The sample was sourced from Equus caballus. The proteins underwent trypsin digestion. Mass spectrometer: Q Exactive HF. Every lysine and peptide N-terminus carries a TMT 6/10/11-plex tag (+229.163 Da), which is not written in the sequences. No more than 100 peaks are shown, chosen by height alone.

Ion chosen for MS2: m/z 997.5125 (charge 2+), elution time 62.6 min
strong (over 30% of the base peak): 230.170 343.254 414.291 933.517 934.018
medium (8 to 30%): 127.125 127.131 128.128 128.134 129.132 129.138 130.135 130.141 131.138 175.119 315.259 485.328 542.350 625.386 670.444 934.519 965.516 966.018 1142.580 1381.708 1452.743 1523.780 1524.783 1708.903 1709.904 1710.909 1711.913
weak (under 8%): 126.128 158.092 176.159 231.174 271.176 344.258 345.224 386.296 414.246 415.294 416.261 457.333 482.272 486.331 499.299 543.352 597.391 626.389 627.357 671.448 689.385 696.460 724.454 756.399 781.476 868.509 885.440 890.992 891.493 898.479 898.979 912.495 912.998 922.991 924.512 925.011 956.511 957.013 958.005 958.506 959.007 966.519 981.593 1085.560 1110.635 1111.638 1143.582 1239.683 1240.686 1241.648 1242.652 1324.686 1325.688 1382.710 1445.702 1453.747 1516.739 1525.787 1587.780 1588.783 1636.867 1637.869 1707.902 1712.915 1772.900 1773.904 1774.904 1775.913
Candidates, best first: {"LAAGM[Oxidation]VGSLEEQM[Oxidation]AGLR": "99%"}
Modified residues: oxidation on M5 and oxidation on M13
Chemical formula: C80[13C]4H145N22[15N]O28S2
Intensity explained: 52%
Source protein: Actinin alpha 3 (ACTN3, E7D103)
Position in protein: 671-687
Species: Equus caballus
Measured neutral mass: 1993.010 Da
Order not fixed by the main ion series: V6-M13, G15-L16
Peaks accounted for: 126.13 reporter, 127.13 reporter, 127.13 reporter, 128.13 reporter, 128.13 reporter, 129.13 reporter, 129.14 reporter, 130.14 reporter, 130.14 reporter, 131.14 reporter, 158.09 y1-NH3, 175.12 y1, 230.17 whole tag, 231.17 whole tag iso1, 271.18 y2-NH3, 315.26 a1, 343.25 b1, 344.26 b1 iso1, 345.22 y3, 386.30 a2, 414.29 b2, 415.29 b2 iso1, 416.26 y4, 457.33 a3, 485.33 b3, 486.33 b3 iso1, 499.30 y5-CH4SO, 542.35 b4, 543.35 b4 iso1, 625.39 b5-CH4SO, 626.39 b5-CH4SO iso1, 627.36 y6-CH4SO, 689.39 b5, 724.45 b6-CH4SO, 756.40 y7-CH4SO, 781.48 b7-CH4SO, 868.51 b8-CH4SO, 885.44 y8-CH4SO, 965.52 precursor-CH4SO++, 966.02 precursor-CH4SO++ iso1, 966.52 precursor-CH4SO++ iso2, 981.59 b9-CH4SO, 1085.56 y10-CH4SO, 1110.64 b10-CH4SO, 1111.64 b10-CH4SO iso1, 1142.58 y11-CH4SO, 1143.58 y11-CH4SO iso1, 1239.68 b11-CH4SO, 1240.69 b11-CH4SO iso1, 1241.65 y12-CH4SO, 1242.65 y12-CH4SO iso1, 1445.70 y14-CH4SO, 1516.74 y15-CH4SO, 1587.78 y16-CH4SO, 1588.78 y16-CH4SO iso1